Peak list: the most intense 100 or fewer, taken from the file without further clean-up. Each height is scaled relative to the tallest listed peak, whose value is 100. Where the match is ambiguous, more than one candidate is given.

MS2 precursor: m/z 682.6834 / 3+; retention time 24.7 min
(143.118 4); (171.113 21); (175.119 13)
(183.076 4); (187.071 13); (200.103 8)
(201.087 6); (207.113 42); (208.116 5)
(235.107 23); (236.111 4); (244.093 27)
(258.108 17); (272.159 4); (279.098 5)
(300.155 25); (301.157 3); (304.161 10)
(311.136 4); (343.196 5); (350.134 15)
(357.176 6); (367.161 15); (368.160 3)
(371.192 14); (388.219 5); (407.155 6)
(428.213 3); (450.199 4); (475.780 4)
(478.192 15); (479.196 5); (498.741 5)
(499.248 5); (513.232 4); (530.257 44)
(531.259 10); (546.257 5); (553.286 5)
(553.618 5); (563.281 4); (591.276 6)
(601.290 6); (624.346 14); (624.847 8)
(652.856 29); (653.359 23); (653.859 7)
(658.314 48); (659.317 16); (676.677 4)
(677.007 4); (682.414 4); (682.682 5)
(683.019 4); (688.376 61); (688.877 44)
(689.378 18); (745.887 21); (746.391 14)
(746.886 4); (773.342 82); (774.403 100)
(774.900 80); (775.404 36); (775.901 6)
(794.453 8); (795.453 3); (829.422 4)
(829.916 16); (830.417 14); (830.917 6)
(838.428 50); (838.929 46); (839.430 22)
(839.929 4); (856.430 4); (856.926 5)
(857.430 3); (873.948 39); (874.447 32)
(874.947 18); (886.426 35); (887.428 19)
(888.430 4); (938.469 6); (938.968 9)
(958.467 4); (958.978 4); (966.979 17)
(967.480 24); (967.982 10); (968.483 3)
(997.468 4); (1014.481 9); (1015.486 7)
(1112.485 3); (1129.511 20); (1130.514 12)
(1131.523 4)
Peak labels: y1 at 175.12, y8 at 794.45, y9²⁺ at 475.78, y12²⁺ at 624.35, y13²⁺ at 652.86, y14²⁺ at 688.38, y15²⁺ at 745.89, y16²⁺ at 774.40, y17²⁺ at 838.43, y18²⁺ at 873.95, y19²⁺ at 938.47, y20²⁺ at 966.98, b2 at 171.11, b3 at 300.16, b4 at 371.19, y17-H2O²⁺ at 829.42, y17-NH3²⁺ at 829.92, y20-NH3²⁺ at 958.47, a2 at 143.12, a3 at 272.16, a4 at 343.20, precursor-H2O³⁺ at 676.68, precursor³⁺ at 682.68, int EA-H2O at 183.08, int GE at 187.07, int AQ at 200.10, int EA at 201.09, int GDA at 244.09, int GEA at 258.11, b3 M+1 at 301.16, y12²⁺ M+1 at 624.85, y13²⁺ M+1 at 653.36, y13²⁺ M+2 at 653.86, precursor-H2O³⁺ M+1 at 677.01, precursor³⁺ M+1 at 683.02, y14²⁺ M+1 at 688.88, y14²⁺ M+2 at 689.38, y15²⁺ M+1 at 746.39, y15²⁺ M+2 at 746.89, y16²⁺ M+1 at 774.90, y16²⁺ M+2 at 775.40, y16²⁺ M+3 at 775.90, y8 M+1 at 795.45, y17-NH3²⁺ M+1 at 830.42, y17-NH3²⁺ M+2 at 830.92, y17²⁺ M+1 at 838.93, y17²⁺ M+2 at 839.43, y17²⁺ M+3 at 839.93, y18²⁺ M+1 at 874.45, y18²⁺ M+2 at 874.95, y19²⁺ M+1 at 938.97, y20²⁺ M+1 at 967.48, y20²⁺ M+2 at 967.98, y20²⁺ M+3 at 968.48
Peptide call: LGEAQGDAGPAERPAPSPAVR, 99%
Mods: none | Chemical formula: C86H140N28O30 | Calculated monoisotopic mass: 2045.0290 Da | Precursor mass error: -0.3 ppm | Intensity explained: 64% | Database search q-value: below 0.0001 | Source protein: Putative transcriptional regulator, MerR family (Pden_1864, A1B367) | Protein positions: 92-112 | Organism: Paracoccus denitrificans
Likely interfering peptide: AYDQIDGAPEER, charge 2, m/z 682.31; its peaks: b2 at 235.11, y2 at 304.16, b3 at 350.13, b4 at 478.19, y4 at 530.26, b5 at 591.28, y5 at 601.29, y6 at 658.31, y7 at 773.34, y8 at 886.43, y9 at 1014.48, y10 at 1129.51

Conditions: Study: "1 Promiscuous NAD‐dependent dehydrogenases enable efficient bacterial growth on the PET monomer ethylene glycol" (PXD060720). The sample under study is from Paracoccus denitrificans SD1. Experimental condition: material: cells. Digestion of the proteins employed trypsin. Setup: Orbitrap Exploris 480, HCD.